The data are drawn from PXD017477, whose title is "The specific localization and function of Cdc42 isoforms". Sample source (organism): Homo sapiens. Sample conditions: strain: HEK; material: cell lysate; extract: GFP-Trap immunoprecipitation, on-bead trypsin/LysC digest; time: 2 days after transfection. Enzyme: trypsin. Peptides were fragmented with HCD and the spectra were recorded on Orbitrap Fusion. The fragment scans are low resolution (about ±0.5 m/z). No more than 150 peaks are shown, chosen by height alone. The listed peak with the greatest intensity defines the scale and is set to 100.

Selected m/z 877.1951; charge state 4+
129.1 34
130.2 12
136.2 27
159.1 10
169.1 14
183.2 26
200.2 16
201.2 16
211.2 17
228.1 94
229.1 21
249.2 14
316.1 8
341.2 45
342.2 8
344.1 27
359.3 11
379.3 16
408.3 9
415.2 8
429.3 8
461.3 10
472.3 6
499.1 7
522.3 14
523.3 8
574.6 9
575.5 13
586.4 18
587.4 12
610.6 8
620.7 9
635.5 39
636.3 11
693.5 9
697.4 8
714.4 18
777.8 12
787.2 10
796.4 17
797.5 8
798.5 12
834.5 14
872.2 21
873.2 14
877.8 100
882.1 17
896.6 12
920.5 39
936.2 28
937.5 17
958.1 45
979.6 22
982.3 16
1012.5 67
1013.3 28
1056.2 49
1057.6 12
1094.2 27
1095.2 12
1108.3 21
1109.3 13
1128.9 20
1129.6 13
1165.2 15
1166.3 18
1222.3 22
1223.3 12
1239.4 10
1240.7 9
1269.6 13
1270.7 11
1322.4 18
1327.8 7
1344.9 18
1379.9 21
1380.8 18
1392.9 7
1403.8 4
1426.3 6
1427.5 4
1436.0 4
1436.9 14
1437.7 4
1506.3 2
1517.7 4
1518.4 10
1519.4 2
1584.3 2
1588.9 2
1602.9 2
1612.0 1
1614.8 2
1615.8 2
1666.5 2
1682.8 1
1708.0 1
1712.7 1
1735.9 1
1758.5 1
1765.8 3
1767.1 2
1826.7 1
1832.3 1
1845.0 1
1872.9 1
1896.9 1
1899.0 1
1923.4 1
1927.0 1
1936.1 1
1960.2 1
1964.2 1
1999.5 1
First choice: LNLMYIDSIDLEKITETEDPVKFHEAWQK (99%)
Modifications: none | Formula: C159H245N37O50S | Theoretical neutral mass: 3504.7487 Da | Mass error: +0.7 ppm | Bond coverage: 14 of 28 | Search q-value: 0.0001 | From protein: CTP synthase 2 (CTPS2, Q9NRF8) | Location: 332-360 | Order not fixed by the main ion series: L1-N2, S8-I9, D10-L11, E12-K13, T15-E16, T17-D19, P20-F23, H24-A26, W27-K29
Peaks accounted for: 228.1: b2, 1012.5: y25+++, 1056.2: y26+++, 341.2: b3, 958.1: y24+++, 920.5: y23+++, 635.5: b5 or y10++, 129.1: y1-H2O, 136.2: imm Y, 1222.3: y20++, 979.6: y16++, 1379.9: y23++, 1108.3: y18++, 1322.4: y22++, 882.1: b15++ or y22+++, 937.5: b16-H2O++, 200.2: a2, 1269.6: y10, 798.5: y6, 1270.7: y10 isotope, 159.1: imm W, 461.3: y3, 472.3: b4, 1436.0: y24++, 1403.8: b12-NH3, 1517.7: y25++, 1614.8: y13, 1615.8: y13 isotope, 1845.0: y15